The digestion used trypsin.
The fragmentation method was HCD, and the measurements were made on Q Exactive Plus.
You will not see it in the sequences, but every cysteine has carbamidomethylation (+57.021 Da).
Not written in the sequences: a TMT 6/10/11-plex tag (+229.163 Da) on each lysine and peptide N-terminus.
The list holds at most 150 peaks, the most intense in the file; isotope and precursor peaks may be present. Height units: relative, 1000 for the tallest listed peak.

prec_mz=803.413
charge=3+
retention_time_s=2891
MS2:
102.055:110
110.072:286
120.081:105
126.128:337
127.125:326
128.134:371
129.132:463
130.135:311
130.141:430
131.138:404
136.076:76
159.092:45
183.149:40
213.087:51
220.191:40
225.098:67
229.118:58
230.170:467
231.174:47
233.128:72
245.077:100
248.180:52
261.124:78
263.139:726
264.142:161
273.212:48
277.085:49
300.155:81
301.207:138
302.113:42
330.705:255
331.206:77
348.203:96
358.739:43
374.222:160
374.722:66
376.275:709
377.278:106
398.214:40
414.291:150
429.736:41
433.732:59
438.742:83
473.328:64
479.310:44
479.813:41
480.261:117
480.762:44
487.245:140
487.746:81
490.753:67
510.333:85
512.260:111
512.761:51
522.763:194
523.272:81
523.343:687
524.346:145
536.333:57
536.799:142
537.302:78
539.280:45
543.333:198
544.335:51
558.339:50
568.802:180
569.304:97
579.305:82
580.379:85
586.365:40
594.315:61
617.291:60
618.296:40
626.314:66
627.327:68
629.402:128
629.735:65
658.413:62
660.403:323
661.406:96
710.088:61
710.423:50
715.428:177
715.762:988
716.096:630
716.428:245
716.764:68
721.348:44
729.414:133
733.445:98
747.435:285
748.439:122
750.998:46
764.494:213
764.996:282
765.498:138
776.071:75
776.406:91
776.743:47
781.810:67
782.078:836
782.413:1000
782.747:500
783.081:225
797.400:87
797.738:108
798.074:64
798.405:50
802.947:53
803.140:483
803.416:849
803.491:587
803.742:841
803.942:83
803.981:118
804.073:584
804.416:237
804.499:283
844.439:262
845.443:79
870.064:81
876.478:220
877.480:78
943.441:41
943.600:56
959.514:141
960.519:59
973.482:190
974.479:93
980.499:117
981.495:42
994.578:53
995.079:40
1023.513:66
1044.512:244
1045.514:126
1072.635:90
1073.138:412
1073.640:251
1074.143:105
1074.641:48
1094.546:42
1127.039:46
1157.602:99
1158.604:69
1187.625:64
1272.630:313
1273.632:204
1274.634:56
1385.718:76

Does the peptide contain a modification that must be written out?
Reportable modification: yes; oxidation on M11.

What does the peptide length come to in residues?
Residue count: 16.

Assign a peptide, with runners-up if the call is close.
AIEWDEALDLM(ox)ESHFK, 99%

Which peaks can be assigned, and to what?
immonium E = 102.055, immonium H = 110.072, immonium F = 120.081, reporter ion = 126.128, reporter ion = 127.125, reporter ion = 128.134, reporter ion = 129.132, reporter ion = 130.135, reporter ion = 130.141, reporter ion = 131.138, immonium W = 159.092, internal-SH = 225.098, internal-LD = 229.118, intact tag = 230.170, intact tag M+1 = 231.174, internal-DE = 245.077, internal-LM(ox) = 261.124, a1 = 273.212, internal-M(ox)E = 277.085, internal-ALD = 300.155, b1 = 301.207, internal-WD = 302.113, y3 2+ = 330.705, y3 2+ M+1 = 331.206, y4 2+ = 374.222, y4 2+ M+1 = 374.722, y1 = 376.275, y1 M+1 = 377.278, b2 = 414.291, y5-H2O 2+ = 429.736, y5 2+ = 438.742, y6-CH4SO 2+ = 480.261, y6-CH4SO 2+ M+1 = 480.762, y6 2+ = 512.260, y6 2+ M+1 = 512.761, y2 = 523.343, y2 M+1 = 524.346, y7-CH4SO 2+ = 536.799, y7-CH4SO 2+ M+1 = 537.302, b3 = 543.333, b3 M+1 = 544.335, y7 2+ = 568.802, y7 2+ M+1 = 569.304, y8-CH4SO 2+ = 594.315, y8 2+ = 626.314, y3 = 660.403, y3 M+1 = 661.406, b4 = 729.414, y4 = 747.435, y4 M+1 = 748.439, prec-CH4SO 3+ = 782.078, prec-CH4SO 3+ M+1 = 782.413, prec-CH4SO 3+ M+2 = 782.747, prec-CH4SO 3+ M+3 = 783.081, prec-H2O 3+ = 797.400, prec-H2O 3+ M+1 = 797.738, prec-H2O 3+ M+2 = 798.074, prec-H2O 3+ M+3 = 798.405, prec 3+ = 803.416, b5 = 844.439, b5 M+1 = 845.443, y5 = 876.478, y5 M+1 = 877.480, y6-CH4SO = 959.514, y6-CH4SO M+1 = 960.519, b6 = 973.482, b6 M+1 = 974.479, y6 = 1023.513, b7 = 1044.512, b7 M+1 = 1045.514, b8 = 1157.602, b8 M+1 = 1158.604, y8-CH4SO = 1187.625, b9 = 1272.630, b9 M+1 = 1273.632, b9 M+2 = 1274.634, b10 = 1385.718

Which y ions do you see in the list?
y1, y2, y3, y4, y5, y6, y7 and y8.

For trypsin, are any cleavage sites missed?
None were missed.